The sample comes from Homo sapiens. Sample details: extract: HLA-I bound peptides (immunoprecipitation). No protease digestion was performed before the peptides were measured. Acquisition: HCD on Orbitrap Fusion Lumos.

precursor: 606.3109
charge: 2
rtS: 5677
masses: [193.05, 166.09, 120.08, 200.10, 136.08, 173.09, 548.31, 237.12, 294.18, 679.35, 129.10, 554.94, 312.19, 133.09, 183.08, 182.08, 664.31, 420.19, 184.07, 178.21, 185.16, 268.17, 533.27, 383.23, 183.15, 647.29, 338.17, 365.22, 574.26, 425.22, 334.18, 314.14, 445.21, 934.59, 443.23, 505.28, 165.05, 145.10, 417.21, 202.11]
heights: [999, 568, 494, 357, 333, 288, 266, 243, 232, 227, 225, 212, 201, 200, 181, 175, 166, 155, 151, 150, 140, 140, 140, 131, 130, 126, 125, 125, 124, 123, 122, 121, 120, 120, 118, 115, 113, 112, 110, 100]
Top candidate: AQYGIMPLTAF
Confidence: secure
Formula: C57H86N12O15S; Precursor error: +1.3 ppm; Explained intensity: 57%; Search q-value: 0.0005; Protein match: Hepatic sodium/bile acid cotransporter (SLC10A1, Q14973); Order not fixed by the main ion series: A1-Q2, Y3-G4, P7-L8
Explained peaks:
166.09 → y1
237.12 → y2
338.17 → y3
548.31 → y5
679.35 → y6
200.10 → b2
420.19 → b4
533.27 → b5
664.31 → b6
183.08 → b2-NH3
647.29 → b6-NH3
505.28 → a5
145.10 → internal TA-CO
173.09 → internal TA
294.18 → internal PLT-H2O
312.19 → internal PLT
334.18 → internal YGI
383.23 → internal PLTA
443.23 → internal MPLT
120.08 → immonium F
136.08 → immonium Y